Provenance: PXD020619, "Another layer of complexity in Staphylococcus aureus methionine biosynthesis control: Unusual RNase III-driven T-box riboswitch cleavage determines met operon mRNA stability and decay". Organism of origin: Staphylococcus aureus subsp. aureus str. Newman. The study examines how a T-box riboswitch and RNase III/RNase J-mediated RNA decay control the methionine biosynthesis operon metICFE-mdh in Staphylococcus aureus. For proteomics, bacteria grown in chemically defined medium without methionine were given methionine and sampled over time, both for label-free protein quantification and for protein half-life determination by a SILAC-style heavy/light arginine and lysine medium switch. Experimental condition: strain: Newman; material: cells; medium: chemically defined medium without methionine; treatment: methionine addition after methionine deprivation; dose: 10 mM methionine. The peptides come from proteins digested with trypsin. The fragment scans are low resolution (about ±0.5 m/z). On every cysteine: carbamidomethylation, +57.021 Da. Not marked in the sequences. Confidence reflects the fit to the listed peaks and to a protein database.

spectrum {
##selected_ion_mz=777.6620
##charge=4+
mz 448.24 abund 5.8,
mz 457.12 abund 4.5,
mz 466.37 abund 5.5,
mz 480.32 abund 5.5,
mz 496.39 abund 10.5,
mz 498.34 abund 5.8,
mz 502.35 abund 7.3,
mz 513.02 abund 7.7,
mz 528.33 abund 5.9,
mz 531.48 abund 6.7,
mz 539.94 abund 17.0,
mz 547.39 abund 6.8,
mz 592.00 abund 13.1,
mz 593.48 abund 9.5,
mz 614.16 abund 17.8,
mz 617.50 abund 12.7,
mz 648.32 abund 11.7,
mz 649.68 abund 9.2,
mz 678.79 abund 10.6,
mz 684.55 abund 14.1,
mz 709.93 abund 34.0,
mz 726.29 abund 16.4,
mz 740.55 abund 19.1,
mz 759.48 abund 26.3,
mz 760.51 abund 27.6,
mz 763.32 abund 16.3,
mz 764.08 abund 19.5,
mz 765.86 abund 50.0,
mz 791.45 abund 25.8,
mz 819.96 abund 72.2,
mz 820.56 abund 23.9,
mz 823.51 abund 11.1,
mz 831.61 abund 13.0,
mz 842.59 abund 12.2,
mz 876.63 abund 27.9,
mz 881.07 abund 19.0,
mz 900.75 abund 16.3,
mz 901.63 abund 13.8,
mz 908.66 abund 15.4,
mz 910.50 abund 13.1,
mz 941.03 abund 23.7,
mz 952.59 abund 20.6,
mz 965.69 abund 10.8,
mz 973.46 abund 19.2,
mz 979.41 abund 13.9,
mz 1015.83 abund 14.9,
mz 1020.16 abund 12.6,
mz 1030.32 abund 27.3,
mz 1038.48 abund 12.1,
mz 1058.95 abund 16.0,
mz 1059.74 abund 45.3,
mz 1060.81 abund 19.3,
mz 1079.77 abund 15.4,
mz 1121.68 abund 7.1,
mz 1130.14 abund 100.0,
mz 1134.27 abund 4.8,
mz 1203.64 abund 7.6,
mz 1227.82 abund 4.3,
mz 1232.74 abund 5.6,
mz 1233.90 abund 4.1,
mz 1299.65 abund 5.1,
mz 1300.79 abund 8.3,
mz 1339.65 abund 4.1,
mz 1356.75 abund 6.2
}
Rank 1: TATSPEEALANAAEIGYPVVVR(+10.01)PSYVLGGR(+10.01)
ID confidence: 90%
PTMs: a heavy SILAC label on R22 and a heavy SILAC label on R30
Molecular formula: C125[13C]12H219N29[15N]8O44
Calculated monoisotopic mass: 3106.6202 Da
Intensity explained: 22%
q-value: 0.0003
Protein match: Carbamoyl phosphate synthase large chain (carB, A6QGA4)
Location: 686-715
Protein's organism: Staphylococcus aureus
Measured neutral mass: 3106.619 Da
Order taken from the database: T1-A2, T3-A13, P18-V21, R22-R30
Explained peaks: 513.02 = y9++; 709.93 = y13++; 791.45 = y14++; 819.96 = y15++; 876.63 = y16++; 941.03 = y17++; 979.41 = y28+++; 1227.82 = b13; 1356.75 = b14; 764.08 = b16++